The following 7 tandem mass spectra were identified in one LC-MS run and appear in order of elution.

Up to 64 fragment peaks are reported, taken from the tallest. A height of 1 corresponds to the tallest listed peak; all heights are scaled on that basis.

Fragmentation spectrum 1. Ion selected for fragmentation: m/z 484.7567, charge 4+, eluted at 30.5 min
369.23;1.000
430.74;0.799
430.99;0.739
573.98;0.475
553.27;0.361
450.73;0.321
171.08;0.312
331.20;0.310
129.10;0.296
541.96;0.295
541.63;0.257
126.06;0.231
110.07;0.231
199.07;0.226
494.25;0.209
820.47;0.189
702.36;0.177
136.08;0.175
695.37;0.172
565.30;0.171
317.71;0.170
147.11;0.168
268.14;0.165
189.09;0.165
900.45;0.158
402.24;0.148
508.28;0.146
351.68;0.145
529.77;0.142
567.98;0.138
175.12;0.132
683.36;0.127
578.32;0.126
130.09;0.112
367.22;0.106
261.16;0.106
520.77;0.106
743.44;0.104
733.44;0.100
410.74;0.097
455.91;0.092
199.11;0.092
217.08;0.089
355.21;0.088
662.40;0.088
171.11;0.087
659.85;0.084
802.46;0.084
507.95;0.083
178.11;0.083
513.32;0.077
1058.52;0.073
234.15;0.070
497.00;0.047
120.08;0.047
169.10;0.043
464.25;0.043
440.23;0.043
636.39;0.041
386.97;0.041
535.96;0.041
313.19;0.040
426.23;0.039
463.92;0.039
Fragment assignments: 110.07 immonium H, 129.10 y1-H2O, 130.09 y1-NH3, 136.08 immonium Y, 147.11 y1, 171.11 PT-CO internal, 189.09 a2, 199.07 b2-H2O, 199.11 PT internal, 217.08 b2, 234.15 y2, 313.19 y3-H2O, 331.20 y3, 351.68 y6++, 355.21 PTR internal, 402.24 y4, 430.74 b8-H2O++, 450.73 y8++, 455.91 y13+++, 494.25 y9++, 507.95 y14+++, 508.28 y14+++ iso1, 520.77 y10-H2O++, 529.77 y10++, 541.63 y15+++, 541.96 y15+++ iso1, 553.27 b5-H2O, 565.30 y5, 573.98 y16+++, 662.40 PTRPPL internal, 683.36 y13++, 702.36 y6, 900.45 y8, 1058.52 y10
Proposed sequence: Q[+0.9840]SPTRPPLASPTHYAPSK
How sure: secure, 99%

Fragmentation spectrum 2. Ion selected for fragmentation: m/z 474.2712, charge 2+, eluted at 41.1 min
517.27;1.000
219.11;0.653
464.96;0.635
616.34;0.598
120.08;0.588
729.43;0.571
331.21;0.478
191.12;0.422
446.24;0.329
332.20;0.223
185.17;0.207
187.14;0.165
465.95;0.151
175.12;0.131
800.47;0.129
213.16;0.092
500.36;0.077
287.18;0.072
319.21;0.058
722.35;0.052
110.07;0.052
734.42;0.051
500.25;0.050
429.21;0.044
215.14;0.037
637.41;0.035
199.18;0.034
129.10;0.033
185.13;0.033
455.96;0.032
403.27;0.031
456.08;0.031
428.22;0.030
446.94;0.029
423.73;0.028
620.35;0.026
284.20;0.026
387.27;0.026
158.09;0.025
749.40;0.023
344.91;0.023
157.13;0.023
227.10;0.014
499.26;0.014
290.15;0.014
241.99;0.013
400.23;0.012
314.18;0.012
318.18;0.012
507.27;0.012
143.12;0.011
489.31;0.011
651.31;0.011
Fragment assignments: 120.08 immonium F, 157.13 AL-CO internal, 158.09 y1-NH3, 175.12 y1, 185.13 AL internal, 185.17 LV-CO internal, 191.12 a2, 213.16 LV internal, 219.11 b2, 284.20 ALV internal, 331.21 y3, 332.20 b3, 428.22 y4-H2O, 429.21 y4-NH3, 446.24 y4, 500.25 y5-NH3, 517.27 y5, 616.34 y6, 729.43 y7, 800.47 y8
Proposed sequence: FALVAN[+0.9840]GVR
How sure: secure, 99%

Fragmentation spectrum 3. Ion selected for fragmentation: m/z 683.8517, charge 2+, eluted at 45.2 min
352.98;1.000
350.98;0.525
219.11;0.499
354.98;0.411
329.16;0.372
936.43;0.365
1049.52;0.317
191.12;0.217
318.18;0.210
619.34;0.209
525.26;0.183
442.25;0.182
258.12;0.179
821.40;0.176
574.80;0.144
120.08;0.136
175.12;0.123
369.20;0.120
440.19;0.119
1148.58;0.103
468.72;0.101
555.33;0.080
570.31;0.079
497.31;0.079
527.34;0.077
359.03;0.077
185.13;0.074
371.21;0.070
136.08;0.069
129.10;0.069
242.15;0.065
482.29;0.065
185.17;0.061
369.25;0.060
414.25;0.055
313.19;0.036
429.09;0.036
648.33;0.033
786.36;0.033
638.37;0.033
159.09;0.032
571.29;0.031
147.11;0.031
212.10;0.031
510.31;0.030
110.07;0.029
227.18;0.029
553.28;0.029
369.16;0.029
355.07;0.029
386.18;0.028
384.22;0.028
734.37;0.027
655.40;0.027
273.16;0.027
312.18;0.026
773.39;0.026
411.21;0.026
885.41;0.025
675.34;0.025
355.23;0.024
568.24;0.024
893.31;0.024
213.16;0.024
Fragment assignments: 110.07 immonium H, 120.08 immonium F, 175.12 y1, 185.17 VI-CO internal, 191.12 a2, 213.16 VI internal, 219.11 b2, 312.18 y2, 318.18 b3, 369.20 y3, 411.21 y7++, 468.72 y8++, 482.29 y4, 525.26 y9++, 574.80 y10++, 619.34 y5, 648.33 y11++, 675.34 parent-NH3++, 734.37 y6, 821.40 y7, 885.41 b8, 936.43 y8, 1049.52 y9, 1148.58 y10
Proposed sequence: AFVIDSDHLGHR
How sure: secure, 99%

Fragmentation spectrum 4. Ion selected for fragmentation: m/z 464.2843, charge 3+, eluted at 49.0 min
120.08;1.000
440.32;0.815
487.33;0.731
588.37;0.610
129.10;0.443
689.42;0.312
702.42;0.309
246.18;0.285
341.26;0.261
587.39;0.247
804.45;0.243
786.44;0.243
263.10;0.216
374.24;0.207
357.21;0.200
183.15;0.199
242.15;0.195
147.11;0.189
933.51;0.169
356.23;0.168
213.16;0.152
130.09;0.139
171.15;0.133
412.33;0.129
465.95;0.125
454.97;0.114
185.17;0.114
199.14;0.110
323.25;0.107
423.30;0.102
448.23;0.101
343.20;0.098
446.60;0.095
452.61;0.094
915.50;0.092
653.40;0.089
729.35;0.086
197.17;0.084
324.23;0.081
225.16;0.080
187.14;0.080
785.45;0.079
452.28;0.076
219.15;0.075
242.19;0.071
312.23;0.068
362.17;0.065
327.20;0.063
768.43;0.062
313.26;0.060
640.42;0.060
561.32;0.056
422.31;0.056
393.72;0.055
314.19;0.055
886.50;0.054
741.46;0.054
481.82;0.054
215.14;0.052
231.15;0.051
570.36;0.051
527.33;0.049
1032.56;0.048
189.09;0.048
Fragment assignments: 120.08 immonium F, 129.10 y1-H2O, 130.09 y1-NH3, 147.11 y1, 171.15 VV-CO internal, 185.17 LV-CO internal, 187.14 TL-CO internal, 199.14 VV internal, 213.16 LV internal, 215.14 TL internal, 225.16 b2-NH3, 242.15 LQ internal, 242.19 b2, 246.18 y2, 263.10 FD internal, 312.23 LVV internal, 313.26 a3, 323.25 b3-H2O, 324.23 b3-NH3, 341.26 b3, 343.20 b6-NH3++, 356.23 y3-H2O, 357.21 y3-NH3, 362.17 VFD internal, 374.24 y3, 393.72 b7-NH3++, 412.33 a4, 422.31 b4-H2O, 423.30 b4-NH3, 440.32 b4, 487.33 y4, 570.36 b5-NH3, 587.39 b5, 588.37 y5, 689.42 y6, 702.42 b6, 785.45 b7-H2O, 786.44 b7-NH3, 804.45 y7, 886.50 b8-H2O, 933.51 y8-H2O
Proposed sequence: KLVVFDTTLQVK
How sure: secure, 99%

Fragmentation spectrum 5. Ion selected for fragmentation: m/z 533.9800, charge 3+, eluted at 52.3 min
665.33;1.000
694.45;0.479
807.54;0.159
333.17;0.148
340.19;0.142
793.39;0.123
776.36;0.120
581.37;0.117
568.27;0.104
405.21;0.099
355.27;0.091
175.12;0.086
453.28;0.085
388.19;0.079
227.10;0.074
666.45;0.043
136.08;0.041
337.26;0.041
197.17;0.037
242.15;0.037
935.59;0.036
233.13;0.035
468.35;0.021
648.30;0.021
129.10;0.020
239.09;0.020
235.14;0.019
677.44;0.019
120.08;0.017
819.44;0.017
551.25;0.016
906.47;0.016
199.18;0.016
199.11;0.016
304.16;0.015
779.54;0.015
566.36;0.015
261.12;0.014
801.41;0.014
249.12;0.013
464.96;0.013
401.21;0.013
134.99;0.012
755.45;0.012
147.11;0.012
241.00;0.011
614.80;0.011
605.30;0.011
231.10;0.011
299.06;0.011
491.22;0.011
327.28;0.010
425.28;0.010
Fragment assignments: 136.08 immonium Y, 175.12 y1, 199.11 PE-CO internal, 227.10 PE internal, 231.10 TE internal, 233.13 PY-CO internal, 242.15 LQ internal, 261.12 PY internal, 304.16 y2, 327.28 a3, 333.17 y5++, 337.26 b3-H2O, 340.19 LPE internal, 355.27 b3, 388.19 y6-H2O++, 405.21 y3, 551.25 y4-NH3, 568.27 y4, 581.37 b5, 648.30 y5-NH3, 665.33 y5, 694.45 b6, 776.36 y6-NH3, 779.54 a7, 793.39 y6, 807.54 b7, 906.47 y7, 935.59 b8
Proposed sequence: KLLPELLQPYTER
How sure: probable, 90%

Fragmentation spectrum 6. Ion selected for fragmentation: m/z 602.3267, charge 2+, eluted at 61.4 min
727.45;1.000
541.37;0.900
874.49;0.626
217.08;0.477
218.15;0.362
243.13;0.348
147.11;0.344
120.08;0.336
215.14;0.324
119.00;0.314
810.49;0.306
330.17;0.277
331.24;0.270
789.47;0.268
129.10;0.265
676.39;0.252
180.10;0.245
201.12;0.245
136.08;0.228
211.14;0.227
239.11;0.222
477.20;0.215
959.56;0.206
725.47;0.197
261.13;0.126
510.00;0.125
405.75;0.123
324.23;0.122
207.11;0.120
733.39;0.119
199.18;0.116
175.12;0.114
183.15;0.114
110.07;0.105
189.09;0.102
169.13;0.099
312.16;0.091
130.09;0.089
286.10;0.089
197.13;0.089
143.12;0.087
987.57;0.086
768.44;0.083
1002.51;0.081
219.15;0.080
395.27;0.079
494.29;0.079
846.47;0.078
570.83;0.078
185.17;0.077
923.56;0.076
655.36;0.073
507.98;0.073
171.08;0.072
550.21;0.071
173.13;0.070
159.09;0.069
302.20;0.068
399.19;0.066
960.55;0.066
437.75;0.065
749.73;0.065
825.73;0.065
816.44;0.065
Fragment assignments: 129.10 y1-H2O, 130.09 y1-NH3, 147.11 y1, 159.09 immonium W, 183.15 PI-CO internal, 189.09 a2, 201.12 y2-NH3, 211.14 PI internal, 217.08 b2, 218.15 y2, 261.13 IM[+15.9949] internal, 312.16 b3-H2O, 324.23 PII internal, 330.17 b3, 331.24 y3, 395.27 PIIA internal, 405.75 y7-CH4SO++, 437.75 y7++, 477.20 b4, 494.29 y8++, 541.37 y5, 727.45 y6, 810.49 y7-CH4SO, 874.49 y7, 987.57 y8
Proposed sequence: TDIM[+15.9949]WPIIAK
How sure: secure, 99%

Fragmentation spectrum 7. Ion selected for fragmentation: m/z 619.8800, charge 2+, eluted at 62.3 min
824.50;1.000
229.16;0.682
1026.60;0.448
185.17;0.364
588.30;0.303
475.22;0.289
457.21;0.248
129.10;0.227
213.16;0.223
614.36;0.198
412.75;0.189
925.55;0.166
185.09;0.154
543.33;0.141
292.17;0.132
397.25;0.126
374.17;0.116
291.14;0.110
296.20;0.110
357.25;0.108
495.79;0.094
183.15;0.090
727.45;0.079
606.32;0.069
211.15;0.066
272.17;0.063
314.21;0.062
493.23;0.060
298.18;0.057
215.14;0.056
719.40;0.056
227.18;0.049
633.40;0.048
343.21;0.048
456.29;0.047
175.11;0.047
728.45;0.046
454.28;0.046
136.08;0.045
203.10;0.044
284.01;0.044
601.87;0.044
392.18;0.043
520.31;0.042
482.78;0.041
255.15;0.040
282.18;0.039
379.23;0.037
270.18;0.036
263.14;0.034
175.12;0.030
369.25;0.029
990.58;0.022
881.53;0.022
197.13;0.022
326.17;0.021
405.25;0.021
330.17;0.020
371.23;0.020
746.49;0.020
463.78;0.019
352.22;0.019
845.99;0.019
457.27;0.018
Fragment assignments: 175.11 TT-CO internal, 175.12 y1, 183.15 PL-CO internal, 185.09 TT-H2O internal, 185.17 a2, 197.13 LT-H2O internal, 203.10 TT internal, 211.15 PL internal, 213.16 b2, 215.14 LT internal, 255.15 y2-NH3, 272.17 y2, 282.18 PLA internal, 296.20 b3-H2O, 314.21 b3, 343.21 y3, 397.25 b4-H2O, 412.75 y8++, 454.28 y9-H2O++, 456.29 y4, 543.33 y5, 614.36 y6, 727.45 y7, 824.50 y8, 925.55 y9, 1026.60 y10
Proposed sequence: VLTTPLASLAPR
How sure: secure, 99%

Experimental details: organism=Homo sapiens. Fragmentation was carried out by HCD.